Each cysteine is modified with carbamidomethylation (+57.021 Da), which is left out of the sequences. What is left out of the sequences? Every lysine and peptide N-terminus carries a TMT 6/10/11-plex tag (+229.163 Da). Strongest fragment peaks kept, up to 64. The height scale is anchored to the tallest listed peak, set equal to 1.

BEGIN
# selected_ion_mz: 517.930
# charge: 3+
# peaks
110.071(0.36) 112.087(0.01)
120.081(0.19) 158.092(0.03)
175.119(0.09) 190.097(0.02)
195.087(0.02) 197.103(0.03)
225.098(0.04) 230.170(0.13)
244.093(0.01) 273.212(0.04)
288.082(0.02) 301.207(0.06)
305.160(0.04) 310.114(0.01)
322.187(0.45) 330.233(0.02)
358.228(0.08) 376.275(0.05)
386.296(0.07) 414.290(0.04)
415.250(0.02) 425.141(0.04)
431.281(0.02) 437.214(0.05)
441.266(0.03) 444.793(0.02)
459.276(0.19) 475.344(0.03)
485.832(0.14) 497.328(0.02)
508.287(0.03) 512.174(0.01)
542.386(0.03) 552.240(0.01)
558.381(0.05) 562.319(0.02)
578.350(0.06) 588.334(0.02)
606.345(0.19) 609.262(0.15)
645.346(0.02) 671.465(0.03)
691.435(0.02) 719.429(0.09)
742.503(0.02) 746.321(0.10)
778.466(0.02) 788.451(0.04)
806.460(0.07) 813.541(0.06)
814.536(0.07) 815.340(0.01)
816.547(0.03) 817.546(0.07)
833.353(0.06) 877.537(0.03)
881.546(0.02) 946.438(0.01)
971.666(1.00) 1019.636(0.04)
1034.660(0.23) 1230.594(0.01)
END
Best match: QTFLSHGDDFR
Assignment confidence: firm
Alternative assignments: none in contention
Calculated mass: 1550.7680 Da
Share of listed intensity explained: 55%
Bonds covered: 10 of 10
Protein: Protein FAM83H (FAM83H, Q6ZRV2)
Position in protein: 432-442
Taxon: Homo sapiens
Neutral mass: 1550.768 Da
Residues whose order the peaks leave open: none
Peaks accounted for: 110.071 -> imm H, 112.087 -> imm R-NH3, 120.081 -> imm F, 158.092 -> y(1)-NH3, 175.119 -> y(1), 195.087 -> int(HG), 197.103 -> int(SH-CO), 225.098 -> int(SH), 230.170 -> intact tag, 288.082 -> int(GDD), 305.160 -> y(2)-NH3, 310.114 -> int(HGD), 322.187 -> y(2), 330.233 -> a(1), 358.228 -> b(1), 425.141 -> int(HGDD), 431.281 -> a(2), 437.214 -> y(3), 441.266 -> b(2)-H2O, 459.276 -> b(2), 552.240 -> y(4), 578.350 -> a(3), 588.334 -> b(3)-H2O, 606.345 -> b(3), 609.262 -> y(5), 691.435 -> a(4), 719.429 -> b(4), 746.321 -> y(6), 778.466 -> a(5), 788.451 -> b(5)-H2O, 806.460 -> b(5), 815.340 -> y(7)-H2O, 833.353 -> y(7), 946.438 -> y(8), 1230.594 -> b(9)

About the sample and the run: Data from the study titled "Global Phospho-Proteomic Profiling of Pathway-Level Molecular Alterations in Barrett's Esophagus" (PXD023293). The sample analysed here came from Homo sapiens. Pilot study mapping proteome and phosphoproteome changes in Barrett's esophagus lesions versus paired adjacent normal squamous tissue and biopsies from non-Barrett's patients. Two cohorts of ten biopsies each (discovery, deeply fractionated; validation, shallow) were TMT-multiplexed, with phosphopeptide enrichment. Sample conditions: material: esophageal biopsy; multiplexed: Barrett's esophagus, paired adjacent normal and non-Barrett's control biopsies. Proteins were digested with trypsin. Measured on Q Exactive HF-X. The software merged each recognised isotope cluster into one peak at charge 1.